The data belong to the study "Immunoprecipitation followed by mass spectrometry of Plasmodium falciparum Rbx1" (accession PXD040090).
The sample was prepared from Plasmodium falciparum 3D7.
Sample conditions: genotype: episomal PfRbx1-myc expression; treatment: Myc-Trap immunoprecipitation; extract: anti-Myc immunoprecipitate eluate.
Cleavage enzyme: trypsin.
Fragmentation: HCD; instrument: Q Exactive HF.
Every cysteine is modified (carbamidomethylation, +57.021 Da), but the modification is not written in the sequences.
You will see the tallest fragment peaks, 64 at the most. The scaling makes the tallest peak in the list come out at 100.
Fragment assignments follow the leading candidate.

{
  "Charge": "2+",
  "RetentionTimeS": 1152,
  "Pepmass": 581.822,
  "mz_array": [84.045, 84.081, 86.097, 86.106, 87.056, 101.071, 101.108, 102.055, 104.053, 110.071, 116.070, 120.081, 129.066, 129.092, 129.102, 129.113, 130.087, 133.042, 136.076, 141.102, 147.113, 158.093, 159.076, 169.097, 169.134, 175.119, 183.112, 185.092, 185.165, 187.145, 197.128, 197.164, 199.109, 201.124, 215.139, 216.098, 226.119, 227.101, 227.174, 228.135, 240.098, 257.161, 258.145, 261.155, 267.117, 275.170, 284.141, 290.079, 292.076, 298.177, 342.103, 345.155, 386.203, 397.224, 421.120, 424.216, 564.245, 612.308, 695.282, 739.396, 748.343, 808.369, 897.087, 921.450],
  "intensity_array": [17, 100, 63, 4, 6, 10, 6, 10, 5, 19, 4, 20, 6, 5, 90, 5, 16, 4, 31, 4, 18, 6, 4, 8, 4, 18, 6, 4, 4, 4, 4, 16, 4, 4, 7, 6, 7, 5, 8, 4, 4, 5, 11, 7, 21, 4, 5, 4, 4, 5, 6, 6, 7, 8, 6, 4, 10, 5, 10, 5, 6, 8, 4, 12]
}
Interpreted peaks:
147.113,y1
275.170,y2
564.245,y4
695.282,y5
808.369,y6
921.450,y7
129.102,y1-18
130.087,y1-17
257.161,y2-18
258.145,y2-17
386.203,y3-18
101.108,a1
421.120,MCE internal
84.045,Imm-E-18
84.081,Imm-K-17
86.097,Imm-L/I
101.071,Imm-Q
102.055,Imm-E
104.053,Imm-M
133.042,Imm-C(cam)
Proposed peptide: KILLMCEQK - confident, 99%
Modifications: only the fixed ones
Theoretical neutral mass: 1161.6250 Da
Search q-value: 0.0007
Residues the ladder does not order: K1-I2, C6-E7